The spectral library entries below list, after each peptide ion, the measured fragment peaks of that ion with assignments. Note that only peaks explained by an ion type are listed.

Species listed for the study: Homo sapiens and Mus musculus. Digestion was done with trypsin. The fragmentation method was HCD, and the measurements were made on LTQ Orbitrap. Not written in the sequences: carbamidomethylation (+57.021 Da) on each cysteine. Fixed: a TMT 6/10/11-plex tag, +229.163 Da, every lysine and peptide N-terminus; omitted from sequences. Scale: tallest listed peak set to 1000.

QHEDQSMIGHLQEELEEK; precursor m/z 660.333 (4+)
{110.071, 1000} "H immonium"
{167.093, 189} "internal GH-CO"
{195.087, 136} "internal GH"
{230.170, 690} "intact tag"
{248.147, 197} "b2^2"
{308.172, 176} "internal IGH"
{312.669, 191} "b3^2"
{330.234, 87} "a1"
{358.229, 368} "b1"
{370.182, 501} "b4^2"
{376.276, 536} "y1"
{434.211, 256} "b5^2"
{467.293, 102} "a2"
{468.722, 381} "b6-H2O^2"
{477.727, 444} "b6^2"
{487.308, 88} "y2-H2O"
{495.288, 403} "b2"
{505.318, 556} "y2"
{534.242, 121} "b7-H2O^2"
{543.247, 100} "b7^2"
{616.349, 90} "y3-H2O"
{624.330, 106} "b3"
{628.299, 113} "b9^2"
{634.361, 572} "y3"
{696.830, 157} "b10^2"
{739.358, 333} "b4"
{747.445, 279} "y4"
{876.487, 133} "y5"
{1005.529, 156} "y6"
{1085.487, 133} "b7"
{1133.587, 96} "y7"
{1198.571, 105} "b8"
{1255.592, 212} "b9"
Certainty: confident, 99%

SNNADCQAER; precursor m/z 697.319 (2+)
{112.087, 53} "R-NH3 immonium"
{133.043, 152} "C(cam) immonium"
{158.092, 143} "y1-NH3"
{173.092, 38} "internal AE-CO"
{175.119, 737} "y1"
{201.087, 59} "internal AE"
{230.170, 474} "intact tag"
{276.065, 64} "internal DC"
{287.135, 72} "y2-NH3"
{289.096, 178} "internal CQ"
{289.207, 104} "a1"
{304.161, 63} "y2"
{317.202, 150} "b1"
{358.172, 73} "y3-NH3"
{360.133, 94} "internal CQA"
{375.198, 97} "y3"
{403.250, 57} "a2"
{404.123, 40} "internal DCQ"
{431.245, 164} "b2"
{503.257, 71} "y4"
{517.293, 107} "a3"
{545.288, 370} "b3"
{588.330, 118} "a4"
{616.325, 250} "b4"
{646.260, 96} "y5-NH3"
{663.287, 1000} "y5"
{688.313, 44} "parent-H2O^2"
{688.806, 113} "parent-NH3^2"
{714.325, 98} "b5-NH3"
{731.352, 921} "b5"
{761.287, 41} "y6-NH3"
{778.314, 98} "y6"
{849.351, 100} "y7"
{863.387, 129} "a6"
{891.382, 217} "b6"
{946.367, 67} "y8-NH3"
{963.393, 93} "y8"
{991.445, 90} "a7"
{1019.440, 158} "b7"
{1060.410, 62} "y9-NH3"
{1077.435, 126} "y9"
{1090.476, 65} "b8"
Certainty: confident, 99%

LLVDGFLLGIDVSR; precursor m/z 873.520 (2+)
{120.081, 222} "F immonium"
{175.119, 467} "y1"
{230.170, 1000} "intact tag"
{315.259, 168} "a1"
{343.254, 276} "b1"
{361.219, 233} "y3"
{670.431, 101} "b4"
{727.453, 101} "b5"
{987.602, 82} "b7"
{1076.606, 227} "y10"
{1191.635, 96} "y11"
{1403.780, 103} "y13"
Certainty: confident, 99%

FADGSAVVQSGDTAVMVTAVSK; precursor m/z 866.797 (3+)
{173.092, 36} "internal TA"
{199.071, 38} "internal DT-H2O"
{203.121, 61} "internal VM-CO"
{216.097, 33} "internal QS"
{217.081, 41} "internal DT"
{228.134, 93} "internal VQ"
{230.170, 283} "intact tag"
{231.115, 45} "internal VM"
{254.149, 30} "internal TAV-H2O"
{256.092, 51} "internal GDT-H2O"
{272.160, 32} "internal TAV"
{274.103, 32} "internal GDT"
{361.135, 55} "internal SGDT"
{376.275, 276} "y1"
{377.238, 57} "b1"
{388.146, 39} "internal QSGD"
{448.275, 43} "b2"
{463.307, 512} "y2"
{562.375, 311} "y3"
{563.302, 202} "b3"
{620.324, 56} "b4"
{633.412, 216} "y4"
{679.359, 35} "a5"
{689.344, 65} "b5-H2O"
{707.355, 216} "b5"
{734.459, 295} "y5"
{750.396, 92} "a6"
{760.380, 66} "b6-H2O"
{778.391, 793} "b6"
{833.528, 152} "y6"
{849.465, 89} "a7"
{877.460, 1000} "b7"
{964.568, 149} "y7"
{976.528, 616} "b8"
{1063.634, 50} "y8"
{1104.585, 280} "b9"
{1191.616, 47} "b10"
{1363.664, 40} "b12"
Certainty: confident, 99%

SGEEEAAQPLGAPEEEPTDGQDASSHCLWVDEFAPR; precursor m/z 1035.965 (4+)
{110.071, 121} "H immonium"
{171.112, 60} "internal LG"
{175.118, 98} "y1"
{183.149, 259} "internal PL-CO"
{199.107, 177} "internal PT"
{211.143, 131} "internal PL"
{226.117, 50} "internal QP"
{227.102, 309} "internal PE"
{230.169, 376} "intact tag"
{241.081, 136} "internal EE-H2O"
{255.144, 153} "y2-NH3"
{259.091, 93} "internal EE"
{268.165, 369} "internal PLG"
{272.171, 145} "y2"
{301.113, 52} "internal DGQ"
{314.134, 85} "internal PTD"
{317.201, 69} "b1"
{326.182, 52} "y3-NH3"
{339.202, 95} "internal QPL"
{343.208, 101} "y3"
{356.144, 262} "internal PEE"
{485.186, 146} "internal PEEE"
{490.276, 172} "y4"
{503.265, 260} "b3"
{601.308, 57} "y5-H2O"
{604.313, 99} "a4"
{614.240, 66} "internal PTDGQD"
{619.318, 406} "y5"
{632.307, 349} "b4"
{733.354, 194} "a5"
{734.346, 203} "y6"
{743.336, 60} "b5-H2O"
{761.349, 1000} "b5"
{804.391, 116} "a6"
{814.374, 82} "b6-H2O"
{832.386, 791} "b6"
{875.429, 96} "a7"
{903.422, 567} "b7"
{1003.485, 219} "a8"
{1019.491, 287} "y8"
{1031.481, 721} "b8"
{1132.574, 182} "y9"
{1144.501, 52} "y20^2"
{1292.602, 268} "y10"
{1429.661, 96} "y11"
{1516.691, 95} "y12"
{1603.728, 69} "y13"
{1674.759, 51} "y14"
{1675.764, 74} "y14+i"
Certainty: confident, 99%